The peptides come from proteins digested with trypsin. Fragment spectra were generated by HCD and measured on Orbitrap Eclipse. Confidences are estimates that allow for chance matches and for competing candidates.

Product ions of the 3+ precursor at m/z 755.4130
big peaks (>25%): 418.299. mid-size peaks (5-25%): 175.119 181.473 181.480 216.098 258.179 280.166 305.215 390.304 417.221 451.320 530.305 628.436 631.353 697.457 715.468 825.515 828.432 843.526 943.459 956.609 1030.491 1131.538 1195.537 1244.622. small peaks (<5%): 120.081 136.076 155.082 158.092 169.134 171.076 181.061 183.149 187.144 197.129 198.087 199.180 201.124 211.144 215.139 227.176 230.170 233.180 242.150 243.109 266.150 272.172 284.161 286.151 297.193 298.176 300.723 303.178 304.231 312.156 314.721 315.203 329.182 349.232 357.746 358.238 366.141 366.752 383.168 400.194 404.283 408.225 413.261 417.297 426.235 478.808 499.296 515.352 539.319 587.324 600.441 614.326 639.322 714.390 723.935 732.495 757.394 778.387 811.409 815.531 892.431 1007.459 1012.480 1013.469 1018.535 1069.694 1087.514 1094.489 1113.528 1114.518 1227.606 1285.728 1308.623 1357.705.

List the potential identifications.
#1 [+304.2071]-IPLSQLLTSDNM[+15.9949]TINQR (99%)

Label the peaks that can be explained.
y(1) = 175.119, y(2) = 303.178, y(3) = 417.221, y(4) = 530.305, y(5) = 631.353, y(6) = 778.387, y(7) = 892.431, y(8) = 1007.459, y(9) = 1094.489, y(10) = 1195.537, y(11) = 1308.623, b(1) = 418.299, b(2) = 515.352, b(3) = 628.436, b(4) = 715.468, b(5) = 843.526, b(6) = 956.609, b(7) = 1069.694, y(1)-17 = 158.092, y(2)-17 = 286.151, y(3)-17 = 400.194, y(5)-17 = 614.326, y(6)-64 = 714.390, y(7)-64 = 828.432, y(8)-64 = 943.459, y(9)-64 = 1030.491, y(10)-64 = 1131.538, y(11)-64 = 1244.622, y(12)-64 = 1357.705, b(4)-18 = 697.457, b(5)-18 = 825.515, a(1) = 390.304, a(3) = 600.441, a(5) = 815.531, int PL-28 = 183.149, int LT-28 = 187.144, int LT-18 = 197.129, int SQ-18 = 198.087, int LL-28 = 199.180, int LS = 201.124, int PL = 211.144, int LT = 215.139, int SQ = 216.098, int LL = 227.176, int QL = 242.150, int NQ = 243.109, int PLS-18 = 280.166, int PLS = 298.176, int LSQ = 329.182, int PLSQ = 426.235, int PLSQL = 539.319, intact tag = 305.215

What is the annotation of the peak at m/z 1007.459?
That peak, m/z 1007.459, is y(8): the last 8 residues (DNMTINQR), charge 1+.